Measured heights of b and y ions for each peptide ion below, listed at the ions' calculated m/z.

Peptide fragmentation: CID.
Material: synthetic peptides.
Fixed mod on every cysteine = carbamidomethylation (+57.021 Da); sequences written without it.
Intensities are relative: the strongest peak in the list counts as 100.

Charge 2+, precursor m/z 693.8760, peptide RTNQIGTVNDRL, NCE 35
258.156	1	b2+
288.203	41	y2+
372.199	4	b3+
386.209	2	b7++
403.230	2	y3+
435.743	2	b8++
500.258	14	b4+
508.280	2	y9++
517.273	4	y4+
550.278	2	b10++
565.302	3	y10++
613.342	21	b5+
615.826	21	y11++
616.341	28	y5+
628.329	100	b11++
670.363	16	b6+
717.389	3	y6+
771.411	12	b7+
774.410	10	y7+
870.479	17	b8+
887.495	10	y8+
984.522	8	b9+
1015.553	3	y9+
1099.549	87	b10+
1129.596	5	y10+
1230.644	16	y11+

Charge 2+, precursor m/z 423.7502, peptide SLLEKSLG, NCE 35
201.123	37	b2+
202.629	3	y4++
314.207	11	b3+
323.692	16	y6++
329.692	3	b6++
380.234	2	y7++
386.234	9	b7++
404.250	6	y4+
443.250	4	b4+
533.293	25	y5+
571.345	2	b5+
646.377	100	y6+
658.377	2	b6+
771.461	2	b7+

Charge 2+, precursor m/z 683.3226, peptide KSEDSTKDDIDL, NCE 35
216.134	2	b2+
247.129	5	y2+
345.177	4	b3+
360.213	3	y3+
410.208	3	y7++
446.206	4	b8++
453.724	2	y8++
460.204	18	b4+
475.240	2	y4+
503.720	21	b9++
511.238	6	y9++
547.236	16	b5+
560.262	46	b10++
575.759	4	y10++
590.267	12	y5+
617.775	100	b11++
619.275	13	y11++
648.284	16	b6+
718.362	7	y6+
776.378	13	b7+
819.409	8	y7+
891.405	11	b8+
906.441	24	y8+
1006.432	18	b9+
1021.468	8	y9+
1119.516	11	b10+
1150.511	6	y10+
1237.543	26	y11+

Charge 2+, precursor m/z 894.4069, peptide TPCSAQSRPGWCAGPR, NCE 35
715.341	29	y13++
795.357	43	y14++
843.883	43	y15++
900.414	100	y8+

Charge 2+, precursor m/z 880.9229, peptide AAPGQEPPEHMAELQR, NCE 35
416.262	2	y3+
545.304	2	y4+
554.257	5	b6+
555.772	1	y9++
604.298	9	y10++
616.341	3	y5+
732.849	2	y12++
747.382	3	y6+
748.362	1	b8+
809.886	100	y14++
845.404	5	y15++
884.441	1	y7+
1014.464	1	b10+
1110.536	2	y9+
1145.504	1	b11+
1207.589	29	y10+
1336.631	3	y11+
1345.584	1	b13+

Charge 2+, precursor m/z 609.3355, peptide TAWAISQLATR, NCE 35
175.119	2	y1+
276.167	27	y2+
347.204	22	y3+
359.171	12	b3+
430.208	27	b4+
460.288	17	y4+
523.293	100	y9++
543.293	33	b5+
588.346	16	y5+
630.325	7	b6+
675.378	80	y6+
758.383	9	b7+
788.462	40	y7+
859.500	33	y8+
871.467	19	b8+
942.504	32	b9+
1043.552	9	b10+
1045.579	10	y9+

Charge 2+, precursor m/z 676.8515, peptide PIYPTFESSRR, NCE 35
211.144	19	b2+
317.667	4	y5++
331.220	3	y2+
374.207	21	b3+
391.201	5	y6++
418.252	4	y3+
441.725	5	y7++
471.260	10	b4+
490.251	73	y8++
505.284	30	y4+
571.783	100	y9++
572.308	50	b5+
589.796	5	b10++
628.325	18	y10++
634.327	11	y5+
719.376	4	b6+
781.395	7	y6+
848.419	16	b7+
882.443	6	y7+
935.451	3	b8+
979.496	47	y8+
1022.483	3	b9+
1142.559	12	y9+
1178.584	37	b10+
1255.643	1	y10+

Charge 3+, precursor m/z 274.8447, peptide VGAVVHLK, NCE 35
147.113	2	y1+
157.097	4	b2+
228.134	2	b3+
260.197	2	y2+
298.200	8	y5++
333.719	19	y6++
362.229	100	y7++
397.256	2	y3+
496.324	2	y4+

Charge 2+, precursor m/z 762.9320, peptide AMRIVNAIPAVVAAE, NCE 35
290.135	3	y3+
389.203	7	y4+
488.271	2	y5+
519.300	2	b10++
568.834	13	b11++
571.338	4	b5+
618.368	15	b12++
653.887	39	b13++
656.361	78	y7+
661.893	1	y13++
685.381	2	b6+
689.405	36	b14++
756.419	1	b7+
769.445	1	y8+
869.503	100	b8+
954.525	3	y10+
1037.592	4	b10+
1136.661	20	b11+
1235.729	12	b12+
1306.766	3	b13+

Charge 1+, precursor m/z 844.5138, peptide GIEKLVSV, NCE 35
300.155	1	b3+
428.250	9	b4+
541.334	32	b5+
545.366	5	y5+
640.403	100	b6+
674.408	4	y6+
727.435	36	b7+

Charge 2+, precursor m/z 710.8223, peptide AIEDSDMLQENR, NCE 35
289.162	20	y2+
314.171	8	b3+
395.697	1	y6++
418.204	54	y3+
429.198	11	b4+
496.727	1	y8++
516.230	11	b5+
546.263	100	y4+
554.240	2	y9++
618.762	80	y10++
631.257	22	b6+
659.347	52	y5+
675.304	12	y11++
762.297	33	b7+
790.388	28	y6+
875.382	63	b8+
905.415	31	y7+
992.447	30	y8+
1003.440	41	b9+
1107.474	42	y9+
1132.483	25	b10+
1236.516	25	y10+
1246.526	10	b11+

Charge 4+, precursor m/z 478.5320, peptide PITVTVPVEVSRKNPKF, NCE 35
294.181	1	y2+
434.251	100	y11+++
467.273	1	y12+++
469.617	1	b13+++
512.308	6	b5+
552.812	5	y9++
567.661	3	y15+++
582.681	1	b16+++
602.346	5	y10++
611.376	5	b6+
650.872	42	y11++
750.930	3	y13++

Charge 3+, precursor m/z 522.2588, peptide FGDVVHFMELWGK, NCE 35
204.134	1	y2+
205.097	8	b2+
320.124	7	b3+
328.164	5	b6++
390.214	2	y3+
401.698	1	b7++
419.193	3	b4+
455.728	2	y7++
467.218	1	b8++
503.298	6	y4+
524.258	1	y8++
573.792	12	y9++
588.281	5	b10++
623.326	8	y10++
632.340	5	y5+
655.320	4	b6+
680.840	46	y11++
681.321	70	b11++
709.350	75	y12++
709.832	100	b12++
763.381	6	y6+
910.449	8	y7+
1047.508	2	y8+